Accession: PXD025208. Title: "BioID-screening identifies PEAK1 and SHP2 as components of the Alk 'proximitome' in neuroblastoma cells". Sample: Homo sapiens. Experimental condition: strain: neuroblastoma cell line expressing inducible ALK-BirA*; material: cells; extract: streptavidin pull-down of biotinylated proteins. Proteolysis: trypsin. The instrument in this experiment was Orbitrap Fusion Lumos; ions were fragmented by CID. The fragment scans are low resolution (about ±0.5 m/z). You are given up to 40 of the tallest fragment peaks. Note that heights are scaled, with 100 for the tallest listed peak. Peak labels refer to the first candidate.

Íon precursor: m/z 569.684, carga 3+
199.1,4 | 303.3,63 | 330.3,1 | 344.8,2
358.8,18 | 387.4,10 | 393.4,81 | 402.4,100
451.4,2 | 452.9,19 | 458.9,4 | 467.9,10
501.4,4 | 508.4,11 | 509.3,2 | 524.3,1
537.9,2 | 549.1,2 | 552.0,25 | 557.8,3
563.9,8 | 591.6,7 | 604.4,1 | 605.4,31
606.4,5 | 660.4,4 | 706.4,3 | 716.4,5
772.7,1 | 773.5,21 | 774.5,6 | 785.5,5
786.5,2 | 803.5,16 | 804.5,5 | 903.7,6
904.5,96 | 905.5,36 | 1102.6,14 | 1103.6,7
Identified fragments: 402.4 is y5^2 | 904.5 is b5 | 393.4 is y5-18^2 | 303.3 is y3^2 | 905.5 is b5+i | 605.4 is y3 | 552.0 is b7^2 | 773.5 is b4 | 452.9 is b5^2 | 803.5 is y5 | 1102.6 is b7 | 508.4 is y2 | 387.4 is b4^2 | 467.9 is y6^2 | 563.9 is p-18^3 | 591.6 is b8-18^2 | 1103.6 is b7+i | 774.5 is b4+i | 785.5 is y5-18 | 606.4 is y3+i | 804.5 is y5+i | 660.4 is b3 | 501.4 is b6^2 | 458.9 is y6-18^2 | 706.4 is y4 | 451.4 is y1 | 786.5 is y5-18+i | 509.3 is y2+i
Top hit: (tmtpro)-EILLMPTPGK(tmtpro) (prob. 99%)
PTMs: a TMTpro tag on the N-terminus and a TMTpro tag on K10
Backbone bonds with an ion: 7 of 9
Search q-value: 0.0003
Protein: ALK tyrosine kinase receptor (ALK, Q9UM73)
Location: 374-383
Species: Homo sapiens
Observed mass: 1706.030 Da